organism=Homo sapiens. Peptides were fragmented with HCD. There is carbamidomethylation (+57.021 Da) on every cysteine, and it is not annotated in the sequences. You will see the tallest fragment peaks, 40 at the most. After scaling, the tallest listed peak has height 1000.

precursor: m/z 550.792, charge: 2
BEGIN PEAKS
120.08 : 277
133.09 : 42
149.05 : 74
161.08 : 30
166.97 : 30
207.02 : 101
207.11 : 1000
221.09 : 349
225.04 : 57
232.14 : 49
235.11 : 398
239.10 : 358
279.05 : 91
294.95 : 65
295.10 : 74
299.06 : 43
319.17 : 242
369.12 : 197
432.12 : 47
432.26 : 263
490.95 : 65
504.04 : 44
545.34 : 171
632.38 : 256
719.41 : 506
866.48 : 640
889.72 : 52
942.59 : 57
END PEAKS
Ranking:
  SFFSSLLSGR (0.99)
PTMs: none
Monoisotopic mass: 1099.5662 Da
Cleavages seen: 7 of 9
Measured neutral mass: 1099.569 Da
Residues whose order the peaks leave open: S1-F2, G9-R10
Identified fragments: imm. F = 120.08 | a2 = 207.11 | y2 = 232.14 | b2 = 235.11 | y3 = 319.17 | y4 = 432.26 | y5 = 545.34 | y6 = 632.38 | y7 = 719.41 | y8 = 866.48